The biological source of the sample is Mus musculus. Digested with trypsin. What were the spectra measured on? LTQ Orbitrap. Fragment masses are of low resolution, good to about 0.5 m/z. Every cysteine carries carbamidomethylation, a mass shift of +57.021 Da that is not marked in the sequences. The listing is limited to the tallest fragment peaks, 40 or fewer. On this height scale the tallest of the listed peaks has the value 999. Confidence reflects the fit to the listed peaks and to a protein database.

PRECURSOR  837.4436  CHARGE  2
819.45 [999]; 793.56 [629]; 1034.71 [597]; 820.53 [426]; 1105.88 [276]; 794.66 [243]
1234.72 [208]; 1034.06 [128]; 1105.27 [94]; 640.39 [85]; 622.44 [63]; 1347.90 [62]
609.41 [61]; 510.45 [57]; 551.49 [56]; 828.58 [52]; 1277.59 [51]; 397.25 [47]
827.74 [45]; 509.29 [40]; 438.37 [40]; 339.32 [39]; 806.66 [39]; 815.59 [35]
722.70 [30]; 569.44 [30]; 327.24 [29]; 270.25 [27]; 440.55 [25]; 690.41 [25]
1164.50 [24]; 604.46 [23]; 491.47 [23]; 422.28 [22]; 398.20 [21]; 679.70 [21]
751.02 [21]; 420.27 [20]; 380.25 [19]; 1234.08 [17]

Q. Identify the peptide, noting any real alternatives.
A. GPGDLEAPTNLVISER[Label:13C(6)]
Match probability: 99%

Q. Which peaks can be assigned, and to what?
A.
| m/z | ion |
|---|---|
| 819.45 | y7-17 |
| 1034.71 | y9 |
| 820.53 | y7-17 isotope |
| 1105.88 | y10 |
| 1234.72 | y11 |
| 640.39 | b7 |
| 622.44 | b7-18 |
| 609.41 | y5 |
| 510.45 | y4 |
| 551.49 | b6-18 |
| 828.58 | precursor-18^2+ |
| 1277.59 | b13 |
| 397.25 | y3 |
| 722.70 | y6 |
| 569.44 | b6 |
| 327.24 | b4 |
| 440.55 | b5 |
| 1164.50 | b12 |
| 422.28 | b5-18 |
| 380.25 | y3-17 |

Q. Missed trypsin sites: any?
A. None were missed.